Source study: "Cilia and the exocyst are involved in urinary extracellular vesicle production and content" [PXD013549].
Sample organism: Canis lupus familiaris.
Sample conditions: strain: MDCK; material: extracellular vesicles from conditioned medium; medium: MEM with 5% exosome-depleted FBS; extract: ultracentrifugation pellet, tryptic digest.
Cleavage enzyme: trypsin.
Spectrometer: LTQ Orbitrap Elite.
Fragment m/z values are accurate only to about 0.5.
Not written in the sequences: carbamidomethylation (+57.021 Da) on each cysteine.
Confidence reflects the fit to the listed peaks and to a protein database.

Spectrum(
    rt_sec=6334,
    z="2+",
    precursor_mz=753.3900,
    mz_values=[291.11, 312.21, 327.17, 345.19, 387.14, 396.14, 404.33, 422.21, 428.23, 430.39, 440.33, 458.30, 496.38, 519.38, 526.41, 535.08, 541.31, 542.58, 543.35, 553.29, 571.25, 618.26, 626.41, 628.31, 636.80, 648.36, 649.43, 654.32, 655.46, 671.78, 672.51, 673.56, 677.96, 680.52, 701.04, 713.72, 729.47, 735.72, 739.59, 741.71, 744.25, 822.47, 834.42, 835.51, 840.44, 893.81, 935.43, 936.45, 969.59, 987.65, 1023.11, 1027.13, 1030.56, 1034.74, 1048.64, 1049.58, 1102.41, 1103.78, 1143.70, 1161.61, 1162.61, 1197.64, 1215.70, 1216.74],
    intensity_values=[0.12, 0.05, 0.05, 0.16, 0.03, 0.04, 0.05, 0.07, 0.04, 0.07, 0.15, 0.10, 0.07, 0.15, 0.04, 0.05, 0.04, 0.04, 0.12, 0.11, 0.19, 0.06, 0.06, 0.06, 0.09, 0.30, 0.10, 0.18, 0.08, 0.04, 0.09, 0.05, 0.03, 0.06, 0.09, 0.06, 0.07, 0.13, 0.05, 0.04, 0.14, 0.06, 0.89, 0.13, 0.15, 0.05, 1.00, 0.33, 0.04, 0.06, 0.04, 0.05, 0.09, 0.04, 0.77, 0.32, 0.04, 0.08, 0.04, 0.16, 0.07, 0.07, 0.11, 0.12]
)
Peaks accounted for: 291.11 is y3; 404.33 is y4; 519.38 is y5; 648.36 is y6; 834.42 is y8; 935.43 is y9; 1048.64 is y10; 1161.61 is y11; 345.19 is b4; 458.30 is b5; 571.25 is b6; 672.51 is b7; 987.65 is b10; 1102.41 is b11; 1215.70 is b12; 729.47 is y7-H2O; 1030.56 is y10-H2O; 1143.70 is y11-H2O; 327.17 is b4-H2O; 440.33 is b5-H2O; 553.29 is b6-H2O; 654.32 is b7-H2O; 840.44 is b9-H2O; 969.59 is b10-H2O; 1197.64 is b12-H2O; 430.39 is a5; 543.35 is a6; 744.25 is prec-H2O²⁺; 649.43 is y6 isotope; 655.46 is b7-H2O isotope; 673.56 is b7 isotope; 835.51 is y8 isotope; 936.45 is y9 isotope; 1049.58 is y10 isotope; 1162.61 is y11 isotope
Possible peptides:
#1 AGSEILTSVEDIGSK	99%
Formula: C63H108N16O26; Theoretical neutral mass: 1504.7621 Da; Observed mass: 1504.765 Da; Termini: one end was not made by the enzyme; Residues the ladder does not order: A1-E4, S8-V9, G13-K15